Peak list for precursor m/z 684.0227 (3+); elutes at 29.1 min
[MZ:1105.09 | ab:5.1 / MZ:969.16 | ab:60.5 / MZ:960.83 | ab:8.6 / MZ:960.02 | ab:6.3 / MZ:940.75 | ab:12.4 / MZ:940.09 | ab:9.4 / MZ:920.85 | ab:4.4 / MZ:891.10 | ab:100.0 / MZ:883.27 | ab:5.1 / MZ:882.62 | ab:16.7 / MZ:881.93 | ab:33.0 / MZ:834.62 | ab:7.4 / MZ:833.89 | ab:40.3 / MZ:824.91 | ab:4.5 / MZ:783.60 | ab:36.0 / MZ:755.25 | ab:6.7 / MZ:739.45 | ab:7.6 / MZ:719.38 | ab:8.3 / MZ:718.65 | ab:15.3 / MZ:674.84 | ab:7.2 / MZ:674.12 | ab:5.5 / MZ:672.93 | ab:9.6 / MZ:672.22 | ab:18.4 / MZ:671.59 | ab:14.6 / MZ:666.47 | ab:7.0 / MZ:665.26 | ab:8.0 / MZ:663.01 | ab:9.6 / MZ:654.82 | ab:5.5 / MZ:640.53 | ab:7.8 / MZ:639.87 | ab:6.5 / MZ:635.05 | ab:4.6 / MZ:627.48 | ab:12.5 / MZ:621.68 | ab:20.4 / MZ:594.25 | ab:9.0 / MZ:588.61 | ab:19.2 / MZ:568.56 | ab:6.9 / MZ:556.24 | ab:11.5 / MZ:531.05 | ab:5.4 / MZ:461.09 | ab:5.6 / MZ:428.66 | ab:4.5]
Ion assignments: 556.24 [b10-H2O++] | 960.02 [y17-H2O++] | 969.16 [y17++]
Matches:
1. INVNTECQQVFTAAVREK - tentative, 40%
Measured neutral mass: 2049.046 Da

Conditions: The biological material was derived from Trichococcus patagoniensis. Enzymatic digestion was performed using trypsin. These are CID spectra acquired on LTQ Orbitrap. Fragment m/z values are accurate only to about 0.5.